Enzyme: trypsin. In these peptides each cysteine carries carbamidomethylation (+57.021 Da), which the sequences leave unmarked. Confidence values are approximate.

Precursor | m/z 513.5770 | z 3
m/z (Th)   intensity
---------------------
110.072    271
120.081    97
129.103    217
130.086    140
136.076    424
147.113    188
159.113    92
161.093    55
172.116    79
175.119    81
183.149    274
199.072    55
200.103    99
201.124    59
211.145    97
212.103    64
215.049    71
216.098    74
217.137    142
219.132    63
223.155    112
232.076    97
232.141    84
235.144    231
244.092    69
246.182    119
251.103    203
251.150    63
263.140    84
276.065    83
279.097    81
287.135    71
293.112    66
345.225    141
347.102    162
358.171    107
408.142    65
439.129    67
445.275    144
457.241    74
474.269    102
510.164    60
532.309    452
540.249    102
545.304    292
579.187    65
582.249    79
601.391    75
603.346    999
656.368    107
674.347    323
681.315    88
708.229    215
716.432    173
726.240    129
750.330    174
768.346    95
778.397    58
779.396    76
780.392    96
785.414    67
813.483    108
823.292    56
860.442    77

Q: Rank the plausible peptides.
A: ACDYESPIASAQVK
Reliability: very strong
Alternative assignments: n/a

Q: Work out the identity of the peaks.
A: 147.113: y1 +K, 246.182: y2 +V, 445.275: y4 +AQ, 532.309: y5 +S, 603.346: y6 +A, 716.432: y7 +I, 813.483: y8 +P, 232.076: b2 +AC, 347.102: b3 +D, 510.164: b4 +Y, 726.240: b6 +ES, 823.292: b7 +P, 129.103: y1-H2O, 130.086: y1-NH3, 708.229: b6-H2O, 287.135: internal SAQ, 358.171: internal ASAQ, 408.142: internal DYE, 439.129: internal CDY, 136.076: imm(Y)
Likely interfering peptide: MAHNAGVSVEAELGR (3+), giving 175.119: y1, 232.141: y2, 345.225: y3, 474.269: y4, 545.304: y5, 582.249: b6, 674.347: y6, 681.315: b7, 768.346: b8, 860.442: y8